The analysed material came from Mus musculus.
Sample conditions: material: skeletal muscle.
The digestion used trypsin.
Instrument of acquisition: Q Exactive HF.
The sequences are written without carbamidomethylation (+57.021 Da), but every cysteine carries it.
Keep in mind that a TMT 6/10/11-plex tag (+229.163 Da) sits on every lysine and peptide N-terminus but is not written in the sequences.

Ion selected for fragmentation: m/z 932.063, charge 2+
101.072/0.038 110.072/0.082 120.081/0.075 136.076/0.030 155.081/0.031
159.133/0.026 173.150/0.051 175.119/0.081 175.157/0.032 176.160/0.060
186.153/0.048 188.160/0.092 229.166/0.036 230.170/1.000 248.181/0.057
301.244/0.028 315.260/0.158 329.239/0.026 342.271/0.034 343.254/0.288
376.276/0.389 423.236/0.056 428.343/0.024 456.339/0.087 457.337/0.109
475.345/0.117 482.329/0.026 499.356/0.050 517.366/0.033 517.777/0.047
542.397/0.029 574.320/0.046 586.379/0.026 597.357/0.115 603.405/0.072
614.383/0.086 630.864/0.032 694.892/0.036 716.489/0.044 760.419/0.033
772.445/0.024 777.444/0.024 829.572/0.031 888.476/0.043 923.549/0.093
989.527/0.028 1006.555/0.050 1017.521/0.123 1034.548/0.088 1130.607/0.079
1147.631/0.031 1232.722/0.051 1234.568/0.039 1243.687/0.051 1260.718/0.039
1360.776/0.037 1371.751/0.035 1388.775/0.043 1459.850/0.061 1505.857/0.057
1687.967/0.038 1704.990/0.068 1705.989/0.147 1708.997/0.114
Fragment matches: 376.28 -> y1 +K; 475.35 -> y2 +V; 603.41 -> y3 +Q; 716.49 -> y4 +L; 829.57 -> y5 +L; 343.25 -> b1 +L; 499.36 -> b2 +R; 614.38 -> b3 +D; 777.44 -> b4 +Y; 1034.55 -> b6 +QE; 517.78 -> b6^2+; 1147.63 -> b7 +L; 574.32 -> b7^2+; 1260.72 -> b8 +L; 630.86 -> b8^2+; 1388.78 -> b9 +Q; 694.89 -> b9^2+; 457.34 -> y2-18; 482.33 -> b2-17; 597.36 -> b3-17; 760.42 -> b4-17; 888.48 -> b5-17; 1017.52 -> b6-17; 1130.61 -> b7-17; 1243.69 -> b8-17; 1371.75 -> b9-17; 315.26 -> a1; 1006.56 -> a6; 1232.72 -> a8; 1360.78 -> a9; 923.55 -> parent-17^2+; 101.07 -> immonium Q; 136.08 -> immonium Y; 230.17 -> intact tag
Sequence: LRDYQELLQVK, 0.99
Theoretical neutral mass: 1862.1031 Da | Share of listed intensity explained: 69% | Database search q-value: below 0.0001 | Protein: Synemin (Synm, Q70IV5) | Protein positions: 291-301 | Taxon: Mus musculus | Observed mass: 1862.111 Da | Residues the ladder does not order: Q5-E6